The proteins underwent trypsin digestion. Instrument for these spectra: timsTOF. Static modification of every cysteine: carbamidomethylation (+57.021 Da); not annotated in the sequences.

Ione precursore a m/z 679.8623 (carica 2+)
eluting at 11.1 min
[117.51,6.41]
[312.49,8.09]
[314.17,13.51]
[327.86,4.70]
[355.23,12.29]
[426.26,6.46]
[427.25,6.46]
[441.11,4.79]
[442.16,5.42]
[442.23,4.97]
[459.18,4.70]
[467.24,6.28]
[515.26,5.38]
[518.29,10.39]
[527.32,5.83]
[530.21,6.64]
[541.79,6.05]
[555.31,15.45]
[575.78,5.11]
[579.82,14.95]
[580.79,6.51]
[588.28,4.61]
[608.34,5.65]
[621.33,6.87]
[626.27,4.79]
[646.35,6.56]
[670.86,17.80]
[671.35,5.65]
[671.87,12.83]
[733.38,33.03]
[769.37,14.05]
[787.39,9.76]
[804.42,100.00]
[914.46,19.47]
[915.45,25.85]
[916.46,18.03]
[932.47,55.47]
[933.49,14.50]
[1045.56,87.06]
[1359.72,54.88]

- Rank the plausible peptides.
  {"EALLQASQDQKK": "99%"}

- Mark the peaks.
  {"y4": 518.29, "y5 +Q": 646.35, "y6 +S": 733.38, "y7 +A": 804.42, "y8 +Q": 932.47, "y9 +L": 1045.56, "y10^2 +L": 579.82, "b3 +EAL": 314.17, "b4 +L": 427.25, "b5 +Q": 555.31, "y7-17": 787.39, "y8-18": 914.46, "y8-17": 915.45, "b6-18": 608.34, "a5": 527.32, "precursor-18^2": 670.86, "precursor-17^2": 671.35, "int(LLQ)": 355.23, "int(SQDQ)": 459.18, "y8-17 13C": 916.46}

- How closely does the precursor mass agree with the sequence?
  Expected m/z 679.8673; deviation -7.4 ppm.

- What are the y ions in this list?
  y4, y5, y6, y7, y8, y9 and y10.

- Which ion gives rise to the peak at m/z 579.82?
  The peak at m/z 579.82 is y10^2: the last 10 residues (LLQASQDQKK), charge 2+.